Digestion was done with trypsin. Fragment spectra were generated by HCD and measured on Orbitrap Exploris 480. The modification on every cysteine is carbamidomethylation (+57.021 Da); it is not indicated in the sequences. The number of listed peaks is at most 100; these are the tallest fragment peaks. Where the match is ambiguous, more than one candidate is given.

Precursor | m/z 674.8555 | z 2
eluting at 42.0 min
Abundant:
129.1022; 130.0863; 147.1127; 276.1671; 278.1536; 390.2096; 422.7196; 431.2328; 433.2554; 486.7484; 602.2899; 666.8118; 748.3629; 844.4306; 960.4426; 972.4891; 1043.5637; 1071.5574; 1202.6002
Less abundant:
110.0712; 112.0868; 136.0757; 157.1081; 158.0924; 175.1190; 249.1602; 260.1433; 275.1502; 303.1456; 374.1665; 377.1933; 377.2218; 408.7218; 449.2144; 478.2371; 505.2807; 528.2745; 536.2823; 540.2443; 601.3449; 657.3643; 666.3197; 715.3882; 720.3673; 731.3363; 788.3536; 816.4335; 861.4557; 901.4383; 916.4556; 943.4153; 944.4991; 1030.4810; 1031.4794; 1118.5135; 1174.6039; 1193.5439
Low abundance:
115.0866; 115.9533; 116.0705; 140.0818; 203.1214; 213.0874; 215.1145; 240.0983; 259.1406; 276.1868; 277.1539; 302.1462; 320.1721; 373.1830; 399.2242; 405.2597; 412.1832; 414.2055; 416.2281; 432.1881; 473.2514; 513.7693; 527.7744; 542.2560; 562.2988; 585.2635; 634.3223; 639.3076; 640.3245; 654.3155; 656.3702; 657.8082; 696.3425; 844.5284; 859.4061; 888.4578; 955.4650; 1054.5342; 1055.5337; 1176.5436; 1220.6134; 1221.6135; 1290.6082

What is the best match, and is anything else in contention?
LYRPANEQVMK (99%)

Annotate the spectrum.
972.4891 b8+
1043.5637 a9+
278.1536 y2+
1071.5574 b9+
147.1127 y1+
844.4306 b7+
129.1022 y1-H2O+
748.3629 y6+
486.7484 b8++
422.7196 b7++
130.0863 y1-NH3+
433.2554 b3+
1202.6002 b10+
1174.6039 a10+
916.4556 y8+
715.3882 b6+
249.1602 a2+
944.4991 a8+
377.2218 y3+
536.2823 b9++
731.3363 y6-NH3+
112.0868 imm. R-NH3
136.0757 imm. Y
816.4335 a7+
260.1433 y2-H2O+
540.2443 internal PANEQ
505.2807 y4+
601.3449 b5+
478.2371 b8-NH3++
1055.5337 y9-NH3+
634.3223 y5+
527.7744 b9-NH3++
955.4650 b8-NH3+
414.2055 b7-NH3++
412.1832 internal PANE
259.1406 b2-H2O+
277.1539 b2+
320.1721 internal YR
405.2597 a3+
416.2281 b3-NH3+
1054.5342 b9-NH3+
639.3076 internal PANEQV

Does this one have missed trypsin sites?
Missed cleavages: none.